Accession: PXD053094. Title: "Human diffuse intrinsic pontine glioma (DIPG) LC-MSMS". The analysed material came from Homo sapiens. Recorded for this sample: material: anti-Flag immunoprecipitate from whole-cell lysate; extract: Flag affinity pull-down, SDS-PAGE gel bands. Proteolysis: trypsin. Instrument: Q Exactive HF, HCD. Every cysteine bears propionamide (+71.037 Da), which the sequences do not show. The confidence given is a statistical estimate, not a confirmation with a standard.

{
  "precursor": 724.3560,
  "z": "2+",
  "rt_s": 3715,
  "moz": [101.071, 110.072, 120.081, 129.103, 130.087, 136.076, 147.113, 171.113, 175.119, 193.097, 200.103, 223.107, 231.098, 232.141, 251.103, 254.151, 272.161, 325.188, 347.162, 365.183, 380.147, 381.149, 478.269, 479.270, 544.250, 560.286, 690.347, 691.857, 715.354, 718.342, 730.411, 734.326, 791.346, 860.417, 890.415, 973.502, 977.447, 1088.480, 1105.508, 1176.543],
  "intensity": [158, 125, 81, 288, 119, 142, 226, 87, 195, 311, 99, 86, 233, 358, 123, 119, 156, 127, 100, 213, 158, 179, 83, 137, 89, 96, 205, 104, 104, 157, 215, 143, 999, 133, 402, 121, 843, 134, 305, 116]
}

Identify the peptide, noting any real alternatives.
LGTAQSVGCNVDGR
Conf.: high, 99%

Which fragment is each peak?
immonium Q	101.071
b2	171.113
y1	175.119
int AQ	200.103
y2	232.141
b3-H2O	254.151
b3	272.161
b4-H2O	325.188
y10-H2O^2	544.250
parent-H2O^2	715.354
y6	734.326
y7	791.346
y8	890.415
y9	977.447
y10-NH3	1088.480
y10	1105.508
y11	1176.543